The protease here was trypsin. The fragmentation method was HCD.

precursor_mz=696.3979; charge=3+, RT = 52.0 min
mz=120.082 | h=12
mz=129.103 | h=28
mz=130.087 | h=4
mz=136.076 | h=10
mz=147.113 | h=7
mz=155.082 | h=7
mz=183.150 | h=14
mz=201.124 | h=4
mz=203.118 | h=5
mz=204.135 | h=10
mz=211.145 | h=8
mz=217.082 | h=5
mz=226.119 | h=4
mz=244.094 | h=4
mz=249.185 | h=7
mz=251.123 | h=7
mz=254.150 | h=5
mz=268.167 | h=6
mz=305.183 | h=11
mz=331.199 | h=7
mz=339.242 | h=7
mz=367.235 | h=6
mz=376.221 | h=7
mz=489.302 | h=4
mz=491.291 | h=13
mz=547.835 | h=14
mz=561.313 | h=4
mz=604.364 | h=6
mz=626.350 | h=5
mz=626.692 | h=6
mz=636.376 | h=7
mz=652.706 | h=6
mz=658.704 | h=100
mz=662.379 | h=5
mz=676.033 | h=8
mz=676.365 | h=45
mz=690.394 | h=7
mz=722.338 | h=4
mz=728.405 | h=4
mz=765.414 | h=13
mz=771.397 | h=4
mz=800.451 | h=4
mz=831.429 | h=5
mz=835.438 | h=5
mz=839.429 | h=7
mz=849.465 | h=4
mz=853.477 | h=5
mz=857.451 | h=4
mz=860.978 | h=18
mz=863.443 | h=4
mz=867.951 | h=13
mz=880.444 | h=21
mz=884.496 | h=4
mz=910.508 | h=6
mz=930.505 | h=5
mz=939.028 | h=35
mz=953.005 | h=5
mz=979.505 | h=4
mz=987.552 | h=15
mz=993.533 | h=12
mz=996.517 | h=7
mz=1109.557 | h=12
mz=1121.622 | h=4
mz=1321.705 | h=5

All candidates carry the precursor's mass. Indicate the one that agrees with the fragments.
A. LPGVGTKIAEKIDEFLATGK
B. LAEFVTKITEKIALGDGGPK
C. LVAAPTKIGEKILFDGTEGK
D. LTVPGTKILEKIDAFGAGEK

A (LPGVGTKIAEKIDEFLATGK). Compare the matched b and y ions: 20 for A, 2 for B, 4 for C and 2 for D.

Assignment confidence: confident
Labelled peaks:
ion	m/z
F immonium	120.082
y1-H2O	129.103
y1-NH3	130.087
y1	147.113
internal PG	155.082
a2	183.150
y2	204.135
b2	211.145
internal PGV	254.150
b3	268.167
y3	305.183
a4	339.242
b4	367.235
y4	376.221
y5	489.302
b11^2	547.835
y10^2	561.313
y18^3	626.350
y6	636.376
y19^3	658.704
prec-H2O^3	690.394
y7	765.414
y16^2	860.978
y8	880.444
y17^2	910.508
y18-NH3^2	930.505
y18^2	939.028
y19^2	987.552
y9	993.533
y10	1121.622
y12	1321.705